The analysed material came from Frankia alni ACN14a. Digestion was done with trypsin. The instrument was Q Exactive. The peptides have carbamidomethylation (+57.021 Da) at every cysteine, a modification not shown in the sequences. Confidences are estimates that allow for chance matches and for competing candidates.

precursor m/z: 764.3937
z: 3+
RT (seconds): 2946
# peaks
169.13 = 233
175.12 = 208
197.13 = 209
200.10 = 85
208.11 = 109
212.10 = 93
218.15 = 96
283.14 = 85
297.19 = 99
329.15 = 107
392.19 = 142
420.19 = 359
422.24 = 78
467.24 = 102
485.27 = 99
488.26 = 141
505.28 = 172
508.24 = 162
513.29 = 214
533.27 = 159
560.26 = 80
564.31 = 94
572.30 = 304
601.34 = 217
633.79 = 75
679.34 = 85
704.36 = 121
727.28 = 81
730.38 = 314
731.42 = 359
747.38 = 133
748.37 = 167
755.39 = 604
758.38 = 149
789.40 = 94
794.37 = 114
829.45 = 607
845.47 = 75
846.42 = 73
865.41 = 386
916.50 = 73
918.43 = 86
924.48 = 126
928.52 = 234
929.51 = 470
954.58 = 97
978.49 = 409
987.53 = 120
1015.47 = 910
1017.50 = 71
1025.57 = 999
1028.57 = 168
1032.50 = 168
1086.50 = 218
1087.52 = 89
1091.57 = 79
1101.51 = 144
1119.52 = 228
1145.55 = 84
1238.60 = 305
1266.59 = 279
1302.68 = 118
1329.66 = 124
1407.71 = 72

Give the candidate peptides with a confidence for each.
YFRPGPAGADSFPVVELQQGR (very strong, 99%)

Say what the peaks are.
{"169.13": "int(PV-CO)", "175.12": "y_1+", "197.13": "int(PV)", "200.10": "int(AGA)", "283.14": "a_2+", "467.24": "b_3+", "488.26": "y_4+", "508.24": "b_10-NH3++", "513.29": "y_9++", "560.26": "b_11++", "601.34": "y_5+", "633.79": "b_12++", "679.34": "y_12-NH3++", "730.38": "y_6+", "758.38": "parent-H2O+++", "789.40": "b_7+", "829.45": "y_7+", "846.42": "b_8+", "928.52": "y_8+", "1015.47": "b_10-NH3+", "1025.57": "y_9+", "1032.50": "b_10+", "1101.51": "b_11-H2O+", "1119.52": "b_11+", "1238.60": "a_12+", "1266.59": "b_12+"}

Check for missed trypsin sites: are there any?
No missed cleavages.

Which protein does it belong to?
Beta-ureidopropionase (Beta-alanine synthase) (N-carbamoyl-beta-alanine amidohydrolase) (FRAAL0165, Q0RU99), residues 183 to 203.